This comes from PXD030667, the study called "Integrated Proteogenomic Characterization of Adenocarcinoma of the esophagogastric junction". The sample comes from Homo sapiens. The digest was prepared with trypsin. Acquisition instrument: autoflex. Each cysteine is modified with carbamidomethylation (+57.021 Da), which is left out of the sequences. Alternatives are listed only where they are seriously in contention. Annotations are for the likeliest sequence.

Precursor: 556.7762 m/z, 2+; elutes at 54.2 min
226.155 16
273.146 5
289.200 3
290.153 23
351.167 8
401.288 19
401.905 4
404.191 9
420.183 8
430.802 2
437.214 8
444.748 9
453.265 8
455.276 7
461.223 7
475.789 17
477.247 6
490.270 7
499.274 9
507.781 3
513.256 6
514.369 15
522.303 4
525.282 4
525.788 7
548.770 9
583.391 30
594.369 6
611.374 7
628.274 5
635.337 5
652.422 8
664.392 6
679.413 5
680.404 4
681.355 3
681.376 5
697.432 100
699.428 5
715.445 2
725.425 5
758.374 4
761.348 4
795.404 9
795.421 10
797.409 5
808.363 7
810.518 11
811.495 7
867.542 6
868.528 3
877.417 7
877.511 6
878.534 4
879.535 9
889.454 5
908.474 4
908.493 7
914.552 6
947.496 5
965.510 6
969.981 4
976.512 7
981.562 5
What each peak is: 401.288 is y3, 514.369 is y4, 681.376 is y5, 795.421 is y6, 908.493 is y7, 965.510 is y8, 583.391 is y5-H3PO4, 697.432 is y6-H3PO4, 810.518 is y7-H3PO4, 867.542 is y8-H3PO4, 947.496 is y8-H2O, 290.153 is a3
Suggested sequence: M(ox)GINS(ph)ILLR (prob. 99%)
PTMs: oxidation on M1 and phosphorylation on S5
Chemical formula: C44H82N13O16PS
Precursor mass error: -7.4 ppm
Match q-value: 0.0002
Protein: Novel acetylcholine receptor chaperone (TMEM35A, Q53FP2)
Observed mass: 1111.538 Da
Residues the ladder does not order: L7-R9